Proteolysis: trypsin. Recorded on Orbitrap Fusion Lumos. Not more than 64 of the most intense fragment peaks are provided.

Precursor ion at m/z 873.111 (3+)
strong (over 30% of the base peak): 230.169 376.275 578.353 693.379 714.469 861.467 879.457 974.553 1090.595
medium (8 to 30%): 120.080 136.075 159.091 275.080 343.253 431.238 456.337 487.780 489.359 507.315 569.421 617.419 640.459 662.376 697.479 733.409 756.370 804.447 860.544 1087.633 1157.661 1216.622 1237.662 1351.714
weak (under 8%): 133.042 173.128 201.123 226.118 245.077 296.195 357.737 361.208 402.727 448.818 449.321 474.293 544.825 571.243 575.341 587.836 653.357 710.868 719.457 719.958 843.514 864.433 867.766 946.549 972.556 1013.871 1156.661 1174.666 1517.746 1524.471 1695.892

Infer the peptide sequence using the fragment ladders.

A precursor at m/z 873.111 with charge 3+ means a neutral mass of 2616.311 Da.

y series, read from the C-terminus, starting from water plus a proton (19.018):
y1 376.275: +357.257 = K(+229.16)
y2 507.315: +131.040 = M
y3 578.353: +71.038 = A
y4 693.379: +115.026 = D
y5 879.457: +186.078 = W
Intact peptide (MH+) less the final y ion: 1737.86 = an unresolved gap

Start at 1.007 (a proton) and follow the b series from the N-terminus:
b1 343.253: +342.246 = L/I with the terminal +229.16
b2 456.337: +113.084 = L/I
b3 569.421: +113.084 = L/I
b4 640.459: +71.038 = A
b5 697.479: +57.020 = G
b6 860.544: +163.065 = Y
b8 1090.595: +230.051 = possibly D + D
b9 1237.662: +147.067 = F
b10 1351.714: +114.052 = N

Between the cleavages of b 1351.714 and y 879.457, by the precursor mass: 387.15 = an unresolved gap

These steps get as far as [TMT6plex]-LLLAGY[gap 230.051]FN[gap 387.15]WDAMK[TMT6plex], leaving the gaps open. L stands for leucine or isoleucine, which have the same mass.

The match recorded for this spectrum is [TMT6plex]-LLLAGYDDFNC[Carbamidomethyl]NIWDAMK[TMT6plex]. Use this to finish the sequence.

- DD: calculated 230.054, observed 230.051
- C[Carbamidomethyl]NI: calculated 387.158, observed 387.15
The whole peptide comes to 2616.312 Da, against 2616.311 measured.

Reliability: confident, 99%
Peaks accounted for: 376.275 y1, 507.315 y2, 578.353 y3, 693.379 y4, 879.457 y5, 343.253 b1, 456.337 b2, 569.421 b3, 640.459 b4, 697.479 b5, 860.544 b6, 1090.595 b8, 1237.662 b9, 1351.714 b10, 275.080 internal NC[Carbamidomethyl], 120.080 immonium F, 133.042 immonium C(cam), 136.075 immonium Y, 159.091 immonium W, 230.169 intact tag
Apparently also in the isolation window: [TMT6plex]-MITSAAGIISLLDEEEPQLK[TMT6plex], 3+, precursor 872.82. Ions: 474.293 b2, 489.359 y2, 575.341 b3, 617.419 y3, 662.376 b4, 714.469 y4, 733.409 b5, 804.447 b6, 843.514 y5, 861.467 b7, 972.556 y6, 974.553 b8, 1087.633 b9, 1174.666 b10, 1216.622 y8